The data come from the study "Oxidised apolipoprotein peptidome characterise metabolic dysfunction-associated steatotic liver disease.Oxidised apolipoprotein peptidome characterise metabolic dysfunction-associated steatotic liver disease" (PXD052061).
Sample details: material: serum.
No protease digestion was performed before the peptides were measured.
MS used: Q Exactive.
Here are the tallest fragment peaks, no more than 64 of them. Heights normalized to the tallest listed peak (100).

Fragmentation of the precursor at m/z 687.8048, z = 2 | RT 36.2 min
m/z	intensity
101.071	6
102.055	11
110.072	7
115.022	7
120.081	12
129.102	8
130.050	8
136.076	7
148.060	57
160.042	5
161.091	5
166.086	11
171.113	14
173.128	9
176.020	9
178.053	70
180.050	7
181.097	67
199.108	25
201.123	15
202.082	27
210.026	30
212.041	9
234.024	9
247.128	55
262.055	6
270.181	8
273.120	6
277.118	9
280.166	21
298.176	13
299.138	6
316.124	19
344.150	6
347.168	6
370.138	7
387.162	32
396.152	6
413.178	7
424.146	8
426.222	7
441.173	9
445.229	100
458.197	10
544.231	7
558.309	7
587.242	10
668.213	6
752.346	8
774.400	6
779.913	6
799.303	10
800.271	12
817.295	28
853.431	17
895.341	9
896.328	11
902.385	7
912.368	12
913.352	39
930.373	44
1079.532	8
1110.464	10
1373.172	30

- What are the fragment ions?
  Imm-E at 102.06; y_1-18 at 130.05; y_1 at 148.06; int. PT-28 at 171.11; int. TV-28 at 173.13; int. PT-18 at 181.10; int. PT at 199.11; int. TV at 201.12; b_2 at 202.08; y_2 at 247.13; int. SNA at 273.12; int. PTV-18 at 280.17; int. PTV at 298.18; b_3 at 316.12; b_4-17 at 370.14; b_4 at 387.16; b_5-17 at 441.17; y_4 at 445.23; b_5 at 458.20; y_5 at 558.31; b_6 at 587.24; b_8-17 at 800.27; b_8 at 817.30; a_9 at 902.39; b_9-18 at 912.37; b_9-17 at 913.35; b_9 at 930.37; b_11-18 at 1110.46

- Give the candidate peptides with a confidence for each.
  NSNAAEDDLPTVE, 0.99

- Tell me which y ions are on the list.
  y1, y2, y4 and y5.